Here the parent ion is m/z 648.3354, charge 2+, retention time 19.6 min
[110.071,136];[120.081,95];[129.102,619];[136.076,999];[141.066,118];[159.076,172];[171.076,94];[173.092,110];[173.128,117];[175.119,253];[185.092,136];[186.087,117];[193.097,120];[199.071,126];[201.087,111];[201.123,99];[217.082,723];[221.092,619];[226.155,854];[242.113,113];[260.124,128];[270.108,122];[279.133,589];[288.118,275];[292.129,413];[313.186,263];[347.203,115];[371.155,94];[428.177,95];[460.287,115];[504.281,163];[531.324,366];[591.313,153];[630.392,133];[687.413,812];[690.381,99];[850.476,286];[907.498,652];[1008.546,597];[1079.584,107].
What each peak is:
136.076,imm. Y
687.413,y7
217.082,b2
907.498,y9
221.092,internal GY
1008.546,y10
531.324,y5
850.476,y8
288.118,b3
175.119,y1
159.076,internal TG
630.392,y6
260.124,a3
199.071,b2-H2O
270.108,b3-H2O
193.097,internal GY-CO
141.066,internal TG-H2O
460.287,y4
347.203,y3
173.092,internal AT
1079.584,y11
428.177,b5-H2O
371.155,b4-H2O
Peptide: TDATGYGVALTAR 99%
Modifications: none | Formula: C55H90N16O20 | Theoretical neutral mass: 1294.6517 Da | Matched intensity: 63% | Cleavages seen: 10 of 12 | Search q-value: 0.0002 | Protein: Glutamate dehydrogenase (COPRO5265_0158, B5Y6Y1) | Protein positions: 188-200 | Protein's organism: Coprothermobacter proteolyticus | Order taken from the database: T1-D2, T11-A12

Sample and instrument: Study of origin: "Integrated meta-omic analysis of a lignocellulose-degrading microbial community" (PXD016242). The sample: organism: SEM1b microbial consortium (Ruminiclostridium thermocellum, Coprothermobacter proteolyticus, Methanothermobacter thermautotrophicus and others); material: cells from culture; medium: spruce cellulose medium; time: 13 h. Proteins were proteolysed with trypsin. Acquisition details: instrument Q Exactive, fragmentation HCD.